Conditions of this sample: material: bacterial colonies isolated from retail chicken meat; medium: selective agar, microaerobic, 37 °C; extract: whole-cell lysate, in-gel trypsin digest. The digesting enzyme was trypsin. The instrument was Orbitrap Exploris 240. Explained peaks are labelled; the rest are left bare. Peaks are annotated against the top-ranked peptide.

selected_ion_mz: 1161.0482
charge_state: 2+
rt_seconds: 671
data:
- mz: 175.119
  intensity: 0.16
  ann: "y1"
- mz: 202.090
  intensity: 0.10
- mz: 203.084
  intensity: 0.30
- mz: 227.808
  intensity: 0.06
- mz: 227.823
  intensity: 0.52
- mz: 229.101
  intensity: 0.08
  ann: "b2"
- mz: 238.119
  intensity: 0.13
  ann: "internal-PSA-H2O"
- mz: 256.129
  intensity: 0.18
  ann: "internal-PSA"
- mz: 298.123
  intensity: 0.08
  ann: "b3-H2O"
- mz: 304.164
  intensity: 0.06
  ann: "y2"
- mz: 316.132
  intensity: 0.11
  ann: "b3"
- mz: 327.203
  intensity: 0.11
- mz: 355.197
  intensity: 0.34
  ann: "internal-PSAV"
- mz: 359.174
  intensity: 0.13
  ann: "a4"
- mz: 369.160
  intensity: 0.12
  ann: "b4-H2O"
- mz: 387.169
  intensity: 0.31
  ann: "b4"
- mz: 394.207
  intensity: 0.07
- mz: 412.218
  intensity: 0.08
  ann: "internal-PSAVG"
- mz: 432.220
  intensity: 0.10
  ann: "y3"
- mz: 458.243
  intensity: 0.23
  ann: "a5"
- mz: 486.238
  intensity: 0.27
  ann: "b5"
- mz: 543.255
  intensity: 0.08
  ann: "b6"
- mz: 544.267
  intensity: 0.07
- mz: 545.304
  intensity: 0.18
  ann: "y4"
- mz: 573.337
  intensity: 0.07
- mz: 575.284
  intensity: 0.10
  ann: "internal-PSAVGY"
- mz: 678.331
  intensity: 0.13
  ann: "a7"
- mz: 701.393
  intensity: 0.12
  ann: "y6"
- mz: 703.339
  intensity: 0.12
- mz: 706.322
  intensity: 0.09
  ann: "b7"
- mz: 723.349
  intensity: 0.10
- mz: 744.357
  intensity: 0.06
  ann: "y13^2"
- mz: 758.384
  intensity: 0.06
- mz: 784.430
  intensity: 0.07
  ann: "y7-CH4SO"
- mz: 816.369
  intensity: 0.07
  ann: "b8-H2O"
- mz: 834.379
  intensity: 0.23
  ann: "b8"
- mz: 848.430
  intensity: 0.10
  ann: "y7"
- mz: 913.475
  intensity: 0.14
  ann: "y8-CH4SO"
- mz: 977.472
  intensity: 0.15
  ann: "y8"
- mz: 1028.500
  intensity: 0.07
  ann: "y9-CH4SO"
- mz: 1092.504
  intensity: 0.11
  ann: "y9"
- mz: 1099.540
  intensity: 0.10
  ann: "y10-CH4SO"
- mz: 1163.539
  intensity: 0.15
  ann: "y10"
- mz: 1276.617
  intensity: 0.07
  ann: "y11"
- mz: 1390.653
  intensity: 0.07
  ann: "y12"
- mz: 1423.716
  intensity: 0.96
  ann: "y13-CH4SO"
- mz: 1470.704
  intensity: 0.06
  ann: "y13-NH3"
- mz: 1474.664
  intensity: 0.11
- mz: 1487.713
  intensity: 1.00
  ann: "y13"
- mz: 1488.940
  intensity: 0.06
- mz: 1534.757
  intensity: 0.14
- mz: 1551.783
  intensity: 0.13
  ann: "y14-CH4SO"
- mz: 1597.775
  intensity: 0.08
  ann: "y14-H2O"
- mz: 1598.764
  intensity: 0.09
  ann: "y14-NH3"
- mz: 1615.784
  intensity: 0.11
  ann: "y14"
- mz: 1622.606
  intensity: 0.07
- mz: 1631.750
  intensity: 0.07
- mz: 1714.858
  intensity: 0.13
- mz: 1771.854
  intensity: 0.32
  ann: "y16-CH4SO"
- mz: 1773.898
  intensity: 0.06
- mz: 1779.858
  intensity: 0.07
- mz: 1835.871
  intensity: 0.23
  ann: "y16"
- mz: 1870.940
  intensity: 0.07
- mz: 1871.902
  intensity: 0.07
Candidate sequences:
- MPSAVGYQPNLADEM[+15.9949]GVLQER (very strong, 99%)
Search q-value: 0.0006; Order not shown by the fragments: M1-P2, G16-V17